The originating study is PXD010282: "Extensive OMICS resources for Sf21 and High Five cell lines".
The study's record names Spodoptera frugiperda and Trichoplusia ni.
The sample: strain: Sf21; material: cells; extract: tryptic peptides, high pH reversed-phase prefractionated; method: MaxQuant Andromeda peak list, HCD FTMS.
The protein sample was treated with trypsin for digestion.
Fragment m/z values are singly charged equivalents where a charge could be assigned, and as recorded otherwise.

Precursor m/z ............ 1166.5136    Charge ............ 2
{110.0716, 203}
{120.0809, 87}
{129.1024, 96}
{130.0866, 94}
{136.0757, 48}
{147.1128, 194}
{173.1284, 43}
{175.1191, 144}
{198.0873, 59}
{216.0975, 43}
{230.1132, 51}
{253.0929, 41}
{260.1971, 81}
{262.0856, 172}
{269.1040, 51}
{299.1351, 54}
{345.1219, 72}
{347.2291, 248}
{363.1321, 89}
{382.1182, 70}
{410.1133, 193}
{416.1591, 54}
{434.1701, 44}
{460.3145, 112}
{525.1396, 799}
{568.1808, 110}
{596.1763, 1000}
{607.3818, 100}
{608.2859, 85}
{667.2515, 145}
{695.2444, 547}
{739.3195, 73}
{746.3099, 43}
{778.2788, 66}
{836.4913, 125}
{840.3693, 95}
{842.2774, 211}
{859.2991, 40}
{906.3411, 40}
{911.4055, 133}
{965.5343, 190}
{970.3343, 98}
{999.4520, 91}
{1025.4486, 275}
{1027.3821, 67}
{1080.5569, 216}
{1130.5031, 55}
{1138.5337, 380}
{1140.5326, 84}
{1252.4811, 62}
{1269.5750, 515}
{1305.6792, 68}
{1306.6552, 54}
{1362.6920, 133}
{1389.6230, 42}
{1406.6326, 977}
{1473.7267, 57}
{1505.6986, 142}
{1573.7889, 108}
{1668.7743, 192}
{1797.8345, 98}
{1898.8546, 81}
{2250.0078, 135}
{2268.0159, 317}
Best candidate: M[+15.9949]NTATEYVHMLNATMC[+57.0215]ATTR
How sure: very high
PTMs: oxidation on M1 and carbamidomethylation on C16
Molecular formula: C94H154N28O33S4
Matched intensity: 38%
Bonds covered: 14 of 19
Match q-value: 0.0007
Measured neutral mass: 2331.013 Da
Order not shown by the fragments: M1-N2, T5-E6, C16-T19
Ion assignments:
- immonium H, 110.0716
- immonium Y, 136.0757
- y1, 175.1191
- b2-CH4SO, 198.0873
- b2, 262.0856
- b3-CH4SO, 299.1351
- b3-H2O, 345.1219
- b3, 363.1321
- b4-H2O, 416.1591
- b4, 434.1701
- y5, 608.2859
- y6, 739.3195
- y7, 840.3693
- y8, 911.4055
- b9-CH4SO, 999.4520
- y9, 1025.4486
- y10, 1138.5337
- y11, 1269.5750
- y12, 1406.6326
- y13, 1505.6986
- y14, 1668.7743
- y16, 1898.8546